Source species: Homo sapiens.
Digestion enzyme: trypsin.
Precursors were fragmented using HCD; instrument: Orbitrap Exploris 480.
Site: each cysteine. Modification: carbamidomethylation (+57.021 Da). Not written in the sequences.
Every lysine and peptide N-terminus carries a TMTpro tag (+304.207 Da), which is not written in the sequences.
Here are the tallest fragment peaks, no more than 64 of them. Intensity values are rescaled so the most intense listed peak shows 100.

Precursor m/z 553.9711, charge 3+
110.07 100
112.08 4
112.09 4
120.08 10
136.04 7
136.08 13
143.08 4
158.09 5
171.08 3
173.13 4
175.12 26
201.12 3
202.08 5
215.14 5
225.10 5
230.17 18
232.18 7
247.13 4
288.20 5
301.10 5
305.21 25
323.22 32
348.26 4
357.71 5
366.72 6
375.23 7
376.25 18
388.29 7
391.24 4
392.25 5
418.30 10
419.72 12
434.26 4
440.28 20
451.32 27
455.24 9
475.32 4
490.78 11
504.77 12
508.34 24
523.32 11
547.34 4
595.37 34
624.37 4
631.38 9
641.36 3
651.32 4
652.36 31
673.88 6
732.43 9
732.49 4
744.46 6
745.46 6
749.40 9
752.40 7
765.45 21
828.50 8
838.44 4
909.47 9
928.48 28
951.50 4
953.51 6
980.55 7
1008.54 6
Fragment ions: imm(H) at 110.07 | imm(F) at 120.08 | int HS at 225.10 | int M[Dioxidation]H at 301.10 | intact tag at 305.21 | a1 at 348.26 | y4-H2O++ at 357.71 | y4++ at 366.72 | b1 at 376.25 | y1 at 451.32 | y6++ at 504.77 | y2 at 508.34 | b2 at 523.32 | y3 at 595.37 | a3 at 624.37 | b3 at 652.36 | y4 at 732.43 | b4 at 765.45 | b5 at 928.48 | y6 at 1008.54
Possible sequences:
- AFELM[Dioxidation]HSGK: strong
Modified residues: dioxidation on M5
Chemical formula: C61[13C]14H120N14[15N]4O21S
Theoretical neutral mass: 1658.8947 Da
Explained intensity: 53%
Backbone bonds with an ion: 8 of 8
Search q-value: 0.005
Residues whose order the peaks leave open: none